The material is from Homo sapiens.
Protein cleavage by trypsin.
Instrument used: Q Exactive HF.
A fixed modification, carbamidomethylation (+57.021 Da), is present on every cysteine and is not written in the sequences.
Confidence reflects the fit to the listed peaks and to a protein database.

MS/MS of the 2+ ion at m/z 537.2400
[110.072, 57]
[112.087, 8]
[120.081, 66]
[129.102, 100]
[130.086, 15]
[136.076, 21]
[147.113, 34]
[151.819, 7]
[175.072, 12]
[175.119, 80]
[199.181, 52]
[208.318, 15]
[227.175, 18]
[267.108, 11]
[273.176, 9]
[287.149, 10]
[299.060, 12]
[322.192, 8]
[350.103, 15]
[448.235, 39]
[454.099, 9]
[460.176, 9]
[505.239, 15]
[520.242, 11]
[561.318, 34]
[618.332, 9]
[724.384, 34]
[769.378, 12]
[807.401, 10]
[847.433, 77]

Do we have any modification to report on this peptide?
Yes, specifically oxidation on M3.

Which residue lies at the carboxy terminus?
Arginine (R).

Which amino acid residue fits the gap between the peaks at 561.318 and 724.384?
Observed 163.066, residue mass 163.063, matched to tyrosine (Y).

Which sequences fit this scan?
SDM[Oxidation]YIICR - 98%

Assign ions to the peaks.
y1: 175.119
y3: 448.235
y5: 724.384
y4: 561.318
imm(Y): 136.076
b3: 350.103
a2: 175.072
imm(R-NH3): 112.087

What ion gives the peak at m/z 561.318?
m/z 561.318 is labelled y4, which refers to the last 4 residues (IICR), charge 1+.